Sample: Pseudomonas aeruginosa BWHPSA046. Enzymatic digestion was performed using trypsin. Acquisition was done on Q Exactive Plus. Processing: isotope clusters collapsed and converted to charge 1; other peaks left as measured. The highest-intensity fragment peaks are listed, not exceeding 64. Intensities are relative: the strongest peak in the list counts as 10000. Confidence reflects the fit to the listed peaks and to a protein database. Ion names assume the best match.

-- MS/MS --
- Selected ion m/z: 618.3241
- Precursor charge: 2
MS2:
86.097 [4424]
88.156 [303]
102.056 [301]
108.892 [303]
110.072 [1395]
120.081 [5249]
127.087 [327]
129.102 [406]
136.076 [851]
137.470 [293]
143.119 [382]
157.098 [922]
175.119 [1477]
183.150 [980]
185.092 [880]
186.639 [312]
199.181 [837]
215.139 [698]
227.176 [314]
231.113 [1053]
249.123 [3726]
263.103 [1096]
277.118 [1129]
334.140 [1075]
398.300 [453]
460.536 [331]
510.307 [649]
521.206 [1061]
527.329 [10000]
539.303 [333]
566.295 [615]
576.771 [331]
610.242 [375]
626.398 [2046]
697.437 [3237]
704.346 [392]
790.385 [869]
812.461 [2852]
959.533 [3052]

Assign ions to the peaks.
- 527.329: y5
- 120.081: Imm-F
- 86.097: Imm-L/I
- 249.123: a2
- 697.437: y7
- 959.533: y9
- 812.461: y8
- 626.398: y6
- 175.119: y1
- 277.118: b2
- 263.103: FD internal
- 334.140: FDA internal
- 521.206: b4-H2O
- 510.307: y5-NH3
- 102.056: a1

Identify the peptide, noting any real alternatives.
EFFDAVPALAR [0.99]

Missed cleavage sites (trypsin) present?
None.

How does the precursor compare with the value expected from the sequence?
Calculated m/z: 618.3246; error: -0.8 ppm.